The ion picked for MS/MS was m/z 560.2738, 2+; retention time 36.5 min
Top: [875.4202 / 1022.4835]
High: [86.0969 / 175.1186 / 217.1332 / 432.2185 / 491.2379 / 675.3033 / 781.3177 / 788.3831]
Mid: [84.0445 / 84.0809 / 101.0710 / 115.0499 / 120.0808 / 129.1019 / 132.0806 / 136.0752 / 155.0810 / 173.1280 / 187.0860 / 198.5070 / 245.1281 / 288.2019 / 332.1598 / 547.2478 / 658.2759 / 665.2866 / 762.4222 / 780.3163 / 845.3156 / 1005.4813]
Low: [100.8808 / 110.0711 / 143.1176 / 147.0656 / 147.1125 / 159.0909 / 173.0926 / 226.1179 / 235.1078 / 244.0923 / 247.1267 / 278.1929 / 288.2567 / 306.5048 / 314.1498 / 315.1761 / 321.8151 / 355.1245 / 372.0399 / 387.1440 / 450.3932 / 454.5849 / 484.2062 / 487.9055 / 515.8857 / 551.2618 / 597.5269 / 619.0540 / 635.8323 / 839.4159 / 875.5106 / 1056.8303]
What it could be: {"PFSLQDQER": "99%"}
Molecular formula: C48H74N14O17; Share of listed intensity explained: 64%; Order taken from the database: Q7-E8
Fragment ions: 84.04 Imm-E-H2O, 86.10 Imm-L/I, 101.07 Imm-Q, 120.08 Imm-F, 175.12 y1, 217.13 a2, 235.11 int. FS, 244.09 int. QD, 245.13 b2, 314.15 b3-H2O, 332.16 b3, 432.22 y3, 547.25 y4, 658.28 y5-NH3, 675.30 y5, 788.38 y6, 875.42 y7, 1022.48 y8

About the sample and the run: Material from Schistosoma mansoni was analysed. Recorded for this sample: material: esophageal fragment of adult worm; time: adult, 45 days after mouse infection. Proteolysis: trypsin. Instrument = Q Exactive HF.